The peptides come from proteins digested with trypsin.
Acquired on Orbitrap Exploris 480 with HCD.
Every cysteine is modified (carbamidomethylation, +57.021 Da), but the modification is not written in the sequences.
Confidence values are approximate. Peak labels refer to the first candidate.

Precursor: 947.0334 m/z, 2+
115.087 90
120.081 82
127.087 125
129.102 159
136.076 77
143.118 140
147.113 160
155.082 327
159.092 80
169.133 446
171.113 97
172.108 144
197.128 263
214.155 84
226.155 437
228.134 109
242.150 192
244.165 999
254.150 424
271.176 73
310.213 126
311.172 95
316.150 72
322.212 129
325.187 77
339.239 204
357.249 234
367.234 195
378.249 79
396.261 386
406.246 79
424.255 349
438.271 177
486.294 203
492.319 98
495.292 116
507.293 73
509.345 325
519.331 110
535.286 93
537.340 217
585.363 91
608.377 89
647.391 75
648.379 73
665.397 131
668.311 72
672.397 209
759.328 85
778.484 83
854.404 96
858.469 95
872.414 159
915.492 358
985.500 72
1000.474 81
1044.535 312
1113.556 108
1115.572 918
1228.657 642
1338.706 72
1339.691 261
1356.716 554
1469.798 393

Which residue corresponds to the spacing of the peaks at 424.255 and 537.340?
Gap 113.085: leucine or isoleucine (L/I), residue mass 113.084.

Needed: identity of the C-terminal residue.
Residue: lysine (K).

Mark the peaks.
y1 = 147.113 | y2 = 244.165 | y3 = 357.249 | y4 = 486.294 | y5 = 585.363 | y6 = 672.397 | y7 = 858.469 | y8 = 915.492 | y9 = 1044.535 | y10 = 1115.572 | y11 = 1228.657 | y12 = 1356.716 | y13 = 1469.798 | b2 = 171.113 | b3 = 228.134 | b4 = 325.187 | b5 = 424.255 | b6 = 537.340 | b7 = 665.397 | b8 = 778.484 | y1-H2O = 129.102 | y2-H2O = 226.155 | y3-H2O = 339.239 | y12-H2O = 1338.706 | y12-NH3 = 1339.691 | b5-H2O = 406.246 | b6-H2O = 519.331 | b7-H2O = 647.391 | a2 = 143.118 | a5 = 396.261 | a6 = 509.345 | internal GP-CO = 127.087 | internal GP = 155.082 | internal PV-CO = 169.133 | internal PV = 197.128 | internal LQ-CO = 214.155 | internal LQ = 242.150 | internal GPV = 254.150 | internal PVL = 310.213 | internal SVE = 316.150 | internal LGPV = 367.234 | internal PVLQ = 438.271 | immonium W = 159.092

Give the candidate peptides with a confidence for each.
1. GLGPVLQIAEGWSVELPK (0.90)

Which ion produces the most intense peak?
The ion observed at m/z 244.165 is y2. It represents the last 2 residues (PK), charge 1+.

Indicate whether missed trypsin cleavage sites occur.
No missed sites.